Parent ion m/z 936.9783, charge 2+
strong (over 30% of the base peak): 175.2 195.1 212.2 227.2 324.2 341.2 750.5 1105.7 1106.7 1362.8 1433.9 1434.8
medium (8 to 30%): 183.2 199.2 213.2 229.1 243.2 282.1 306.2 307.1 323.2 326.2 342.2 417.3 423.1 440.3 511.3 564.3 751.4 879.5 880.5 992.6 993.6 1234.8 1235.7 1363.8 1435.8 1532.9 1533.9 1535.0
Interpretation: NPEVAQELLEWFLER, confident
PTMs: none
Elemental formula: C86H129N21O26
Calculated mass: 1871.9418 Da
Precursor mass error: +0.2 ppm
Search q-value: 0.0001
Species: Apis mellifera
Order not shown by the fragments: N1-P2, L13-E14
Explained peaks:
175.2,y1
417.3,y3
564.3,y4
750.5,y5
879.5,y6
992.6,y7
1105.7,y8
1234.8,y9
1362.8,y10
1433.9,y11
1532.9,y12
212.2,b2
341.2,b3
440.3,b4
511.3,b5
195.1,b2-NH3
323.2,b3-H2O
324.2,b3-NH3
423.1,b4-NH3
880.5,y6+i
993.6,y7+i
1235.7,y9+i
1363.8,y10+i
1434.8,y11+i
1533.9,y12+i

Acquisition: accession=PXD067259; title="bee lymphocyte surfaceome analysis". The analysed material came from Apis mellifera. Experimental condition: material: hemocytes; extract: cell-surface tryptic shaving peptides. enzyme=trypsin. Spectra were acquired by HCD fragmentation; the instrument was Orbitrap Exploris 240. Low-resolution MS/MS; allow 0.5 m/z on fragment masses.